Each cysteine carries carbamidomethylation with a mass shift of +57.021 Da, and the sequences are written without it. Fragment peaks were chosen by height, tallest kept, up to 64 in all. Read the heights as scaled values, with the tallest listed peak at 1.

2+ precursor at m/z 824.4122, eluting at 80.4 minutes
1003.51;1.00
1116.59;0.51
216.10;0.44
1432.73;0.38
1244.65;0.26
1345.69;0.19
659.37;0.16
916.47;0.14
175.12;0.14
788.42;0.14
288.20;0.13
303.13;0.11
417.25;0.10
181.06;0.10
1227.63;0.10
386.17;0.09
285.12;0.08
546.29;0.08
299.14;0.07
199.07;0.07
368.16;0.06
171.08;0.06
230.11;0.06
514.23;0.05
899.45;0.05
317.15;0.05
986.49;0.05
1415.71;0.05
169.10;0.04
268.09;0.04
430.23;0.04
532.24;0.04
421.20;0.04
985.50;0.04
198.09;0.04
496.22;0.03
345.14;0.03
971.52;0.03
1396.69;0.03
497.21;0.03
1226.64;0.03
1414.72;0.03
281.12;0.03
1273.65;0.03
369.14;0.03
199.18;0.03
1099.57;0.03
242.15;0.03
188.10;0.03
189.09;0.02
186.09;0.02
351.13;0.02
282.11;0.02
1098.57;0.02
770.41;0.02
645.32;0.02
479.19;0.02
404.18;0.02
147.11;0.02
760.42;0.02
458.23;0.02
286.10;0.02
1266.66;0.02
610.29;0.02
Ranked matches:
- SQSTQISQELEELR (confidence 0.99)
Modified residues: none; Molecular formula: C67H114N20O28; Calculated monoisotopic mass: 1646.8111 Da; Precursor mass error: -0.8 ppm; Explained intensity: 87%; Bond coverage: 12 of 13; Protein's organism: Homo sapiens; Precursor neutral mass: 1646.810 Da; Order not shown by the fragments: S1-Q2
What each peak is:
1003.51;1.00 <y8+>
1116.59;0.51 <y9+>
216.10;0.44 <b2+>
1432.73;0.38 <y12+>
1244.65;0.26 <y10+>
1345.69;0.19 <y11+>
659.37;0.16 <y5+>
916.47;0.14 <y7+>
175.12;0.14 <y1+>
788.42;0.14 <y6+>
288.20;0.13 <y2+>
303.13;0.11 <b3+>
417.25;0.10 <y3+>
181.06;0.10 <?>
1227.63;0.10 <y10-NH3+>
386.17;0.09 <b4-H2O+>
285.12;0.08 <b3-H2O+>
546.29;0.08 <y4+>
299.14;0.07 <internal QST-H2O>
199.07;0.07 <b2-NH3+>
368.16;0.06 <?>
171.08;0.06 <internal ST-H2O>
230.11;0.06 <internal TQ>
514.23;0.05 <b5-H2O+>
899.45;0.05 <y7-NH3+>
317.15;0.05 <internal QST>
986.49;0.05 <y8-NH3+>
1415.71;0.05 <y12-NH3+>
169.10;0.04 <?>
268.09;0.04 <?>
430.23;0.04 <?>
532.24;0.04 <b5+>
421.20;0.04 <?>
985.50;0.04 <y8-H2O+>
198.09;0.04 <b2-H2O+>
496.22;0.03 <?>
345.14;0.03 <internal SQE>
971.52;0.03 <?>
1396.69;0.03 <?>
497.21;0.03 <?>
1226.64;0.03 <y10-H2O+>
1414.72;0.03 <y12-H2O+>
281.12;0.03 <?>
1273.65;0.03 <?>
369.14;0.03 <?>
199.18;0.03 <?>
1099.57;0.03 <y9-NH3+>
242.15;0.03 <internal QI>
188.10;0.03 <a2+>
189.09;0.02 <internal ST>
186.09;0.02 <?>
351.13;0.02 <?>
282.11;0.02 <?>
1098.57;0.02 <y9-H2O+>
770.41;0.02 <y6-H2O+>
645.32;0.02 <b6+>
479.19;0.02 <?>
404.18;0.02 <b4+>
147.11;0.02 <?>
760.42;0.02 <?>
458.23;0.02 <internal ISQE>
286.10;0.02 <b3-NH3+>
1266.66;0.02 <?>
610.29;0.02 <?>

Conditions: Sampled organism(s): Homo sapiens. Recorded for this sample: strain: OSU-CLL; material: cells; treatment: alkyne-tagged analog 19; time: 2 h; extract: click-chemistry biotin azide streptavidin pull-down, tryptic digest. Enzyme: trypsin. MS/MS on Orbitrap Fusion Lumos, fragmentation by HCD.